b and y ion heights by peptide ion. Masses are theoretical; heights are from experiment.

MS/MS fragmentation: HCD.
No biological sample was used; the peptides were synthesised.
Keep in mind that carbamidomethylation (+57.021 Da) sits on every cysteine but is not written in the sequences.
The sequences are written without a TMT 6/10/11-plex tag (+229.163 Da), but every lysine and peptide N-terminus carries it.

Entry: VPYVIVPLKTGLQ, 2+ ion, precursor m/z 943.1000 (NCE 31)
```text
ion at 329.2386, 100 [b1]
ion at 426.2914, 2 [b2]
ion at 589.3547, 5 [b3]
ion at 688.4232, 9 [b4]
ion at 734.4888, 5 [b9^2]
ion at 775.4875, 3 [y5]
ion at 778.9843, 2 [y12^2]
ion at 785.0126, 3 [b10^2]
ion at 801.5072, 10 [b5]
ion at 813.5234, 3 [b11^2]
ion at 870.0654, 6 [b12^2]
ion at 900.5756, 12 [b6]
ion at 985.6243, 41 [y7]
ion at 1084.6927, 10 [y8]
ion at 1197.7769, 8 [y9]
ion at 1296.8452, 2 [y10]
ion at 1556.9613, 23 [y12]
```

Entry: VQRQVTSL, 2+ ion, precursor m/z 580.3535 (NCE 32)
```text
ion at 132.1019, 13 [y1]
ion at 219.1339, 72 [y2]
ion at 320.1816, 25 [y3]
ion at 329.2386, 38 [b1]
ion at 371.2321, 37 [b4^2]
ion at 419.2500, 2 [y4]
ion at 420.7663, 39 [b5^2]
ion at 457.2972, 38 [b2]
ion at 471.2901, 89 [b6^2]
ion at 514.8062, 100 [b7^2]
ion at 547.3086, 4 [y5]
ion at 613.3983, 15 [b3]
ion at 703.4097, 7 [y6]
ion at 741.4569, 3 [b4]
ion at 831.4683, 23 [y7]
ion at 840.5253, 9 [b5]
ion at 941.5730, 6 [b6]
ion at 1028.6050, 2 [b7]
```

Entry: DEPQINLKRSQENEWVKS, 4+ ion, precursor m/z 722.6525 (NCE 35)
```text
ion at 345.1971, 68 [b1]
ion at 463.3078, 100 [y2]
ion at 474.2397, 89 [b2]
ion at 518.3119, 18 [b9^3]
ion at 547.3226, 4 [b10^3]
ion at 562.3762, 68 [y3]
ion at 571.2925, 11 [b3]
ion at 590.0088, 4 [b11^3]
ion at 633.0229, 32 [b12^3]
ion at 654.7106, 4 [y12^3]
ion at 671.0373, 18 [b13^3]
ion at 692.7249, 4 [y13^3]
ion at 698.9136, 18 [b8^2]
ion at 699.3511, 43 [b4]
ion at 714.0515, 79 [b14^3]
ion at 730.4196, 7 [y14^3]
ion at 748.4555, 54 [y4]
ion at 776.0779, 32 [b15^3]
ion at 805.4567, 61 [y16^3]
ion at 809.1007, 25 [b16^3]
ion at 812.4351, 14 [b5]
ion at 848.4709, 25 [y17^3]
ion at 877.4981, 14 [y5]
ion at 926.4781, 11 [b6]
ion at 991.5410, 14 [y6]
ion at 1006.0522, 11 [b13^2]
ion at 1038.5837, 11 [y13^2]
ion at 1039.5621, 7 [b7]
ion at 1070.5736, 21 [b14^2]
ion at 1120.5836, 7 [y7]
ion at 1163.6133, 7 [b15^2]
ion at 1213.1475, 7 [b16^2]
```

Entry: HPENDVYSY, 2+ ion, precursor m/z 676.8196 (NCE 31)
```text
ion at 182.0812, 8 [y1]
ion at 269.1132, 12 [y2]
ion at 354.1873, 4 [b4^2]
ion at 367.2291, 22 [b1]
ion at 411.7008, 100 [b5^2]
ion at 432.1765, 1 [y3]
ion at 461.2350, 13 [b6^2]
ion at 542.7667, 1 [b7^2]
ion at 593.3245, 3 [b3]
ion at 707.3674, 2 [b4]
ion at 822.3943, 25 [b5]
ion at 921.4628, 14 [b6]
ion at 1084.5261, 3 [b7]
```

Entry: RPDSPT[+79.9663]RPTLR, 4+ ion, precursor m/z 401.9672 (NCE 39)
```text
ion at 175.1190, 42 [y1]
ion at 193.6393, 12 [b1^2]
ion at 243.6554, 8 [y4^2]
ion at 288.2030, 11 [y2]
ion at 299.6791, 100 [b3^2]
ion at 321.7059, 5 [y5^2]
ion at 343.1952, 23 [b4^2]
ion at 386.2713, 3 [b1]
ion at 389.2507, 16 [y3]
ion at 391.7216, 2 [b5^2]
ion at 486.3035, 61 [y4]
ion at 598.3510, 3 [b3]
```

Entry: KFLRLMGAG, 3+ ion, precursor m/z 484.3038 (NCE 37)
```text
ion at 147.0764, 82 [y2]
ion at 204.0979, 24 [y3]
ion at 294.2177, 71 [b1^2]
ion at 335.1384, 18 [y4]
ion at 367.7519, 100 [b2^2]
ion at 424.2939, 82 [b3^2]
ion at 502.3445, 35 [b4^2]
ion at 558.8865, 18 [b5^2]
ion at 604.3235, 18 [y6]
ion at 624.4067, 24 [b6^2]
ion at 652.9175, 53 [b7^2]
ion at 688.4360, 6 [b8^2]
ion at 717.4076, 35 [y7]
ion at 864.4760, 76 [y8]
```

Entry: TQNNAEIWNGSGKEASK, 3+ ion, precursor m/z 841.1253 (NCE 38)
```text
ion at 331.2179, 50 [b1]
ion at 376.2757, 50 [y1]
ion at 459.2765, 33 [b2]
ion at 463.3078, 33 [y2]
ion at 534.3448, 50 [y3]
ion at 539.3370, 25 [y6^2]
ion at 573.3194, 33 [b3]
ion at 582.8531, 17 [y7^2]
ion at 611.3638, 42 [y8^2]
ion at 663.3875, 25 [y4]
ion at 668.3853, 33 [y9^2]
ion at 687.3623, 42 [b4]
ion at 758.3994, 33 [b5]
ion at 761.4249, 42 [y10^2]
ion at 817.9670, 25 [y11^2]
ion at 887.4420, 100 [b6]
ion at 918.0068, 17 [y13^2]
ion at 929.9942, 17 [b13^2]
ion at 975.0283, 8 [y14^2]
ion at 994.5155, 8 [b14^2]
ion at 1000.5261, 58 [b7]
ion at 1077.6669, 17 [y6]
ion at 1096.0790, 8 [y16^2]
ion at 1186.6053, 17 [b8]
ion at 1221.7203, 17 [y8]
ion at 1335.7633, 8 [y9]
```

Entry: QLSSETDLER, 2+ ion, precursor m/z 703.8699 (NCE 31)
```text
ion at 175.1190, 48 [y1]
ion at 304.1616, 2 [y2]
ion at 358.2288, 40 [b1]
ion at 417.2456, 84 [y3]
ion at 471.3128, 21 [b2]
ion at 532.2725, 1 [y4]
ion at 558.3448, 11 [b3]
ion at 633.3203, 17 [y5]
ion at 645.3769, 8 [b4]
ion at 762.3629, 2 [y6]
ion at 774.4195, 24 [b5]
ion at 849.3948, 8 [y7]
ion at 875.4672, 8 [b6]
ion at 936.4269, 27 [y8]
ion at 990.4941, 100 [b7]
ion at 1049.5110, 35 [y9]
ion at 1103.5781, 18 [b8]
ion at 1232.6207, 35 [b9]
```

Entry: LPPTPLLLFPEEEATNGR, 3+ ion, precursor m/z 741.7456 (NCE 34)
```text
ion at 175.1190, 2 [y1]
ion at 232.1404, 2 [y2]
ion at 343.2543, 10 [b1]
ion at 346.1833, 2 [y3]
ion at 440.3070, 1 [b2]
ion at 447.2310, 5 [y4]
ion at 501.7280, 30 [y9^2]
ion at 518.2681, 9 [y5]
ion at 575.2622, 9 [y10^2]
ion at 638.4075, 37 [b4]
ion at 647.3107, 8 [y6]
ion at 776.3533, 13 [y7]
ion at 848.5443, 42 [b6]
ion at 905.3959, 10 [y8]
ion at 961.6284, 20 [b7]
ion at 1002.4487, 100 [y9]
ion at 1074.7124, 12 [b8]
ion at 1149.5171, 22 [y10]
ion at 1221.7809, 6 [b9]
ion at 1262.6012, 8 [y11]
ion at 1375.6852, 2 [y12]
```